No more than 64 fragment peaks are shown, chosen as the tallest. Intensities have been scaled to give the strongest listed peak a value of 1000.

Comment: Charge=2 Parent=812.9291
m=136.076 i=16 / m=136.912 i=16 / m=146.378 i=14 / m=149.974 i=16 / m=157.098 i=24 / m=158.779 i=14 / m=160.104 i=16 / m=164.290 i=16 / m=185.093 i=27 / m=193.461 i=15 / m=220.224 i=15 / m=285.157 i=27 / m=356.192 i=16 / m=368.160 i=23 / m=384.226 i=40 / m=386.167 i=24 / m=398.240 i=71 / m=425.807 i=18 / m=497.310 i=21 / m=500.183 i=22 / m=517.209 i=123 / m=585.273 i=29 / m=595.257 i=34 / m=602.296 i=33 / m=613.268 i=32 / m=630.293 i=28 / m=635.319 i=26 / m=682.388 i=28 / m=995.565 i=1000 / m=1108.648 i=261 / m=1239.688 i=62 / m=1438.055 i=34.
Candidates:
- SPSNMLPVRPQTNAL (confidence 0.90)
Modified residues: none
Theoretical neutral mass: 1623.8403 Da
Precursor error: +2.1 ppm
Bond coverage: 4 of 14
Ions assigned:
995.565: y9
1108.648: y10
1239.688: y11
185.093: b2
386.167: b4
517.209: b5
630.293: b6
368.160: b4-H2O
500.183: b5-NH3
613.268: b6-NH3
157.098: a2
602.296: a6

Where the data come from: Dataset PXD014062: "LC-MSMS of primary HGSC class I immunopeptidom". Sample source (organism): Homo sapiens. Conditions of this sample: material: ovarian tumor tissue; clinical group: high-grade serous ovarian carcinoma; extract: MHC class I immunoprecipitated peptides (W6/32). Peptides analyzed as is, no protease digest. MS instrument: Q Exactive HF.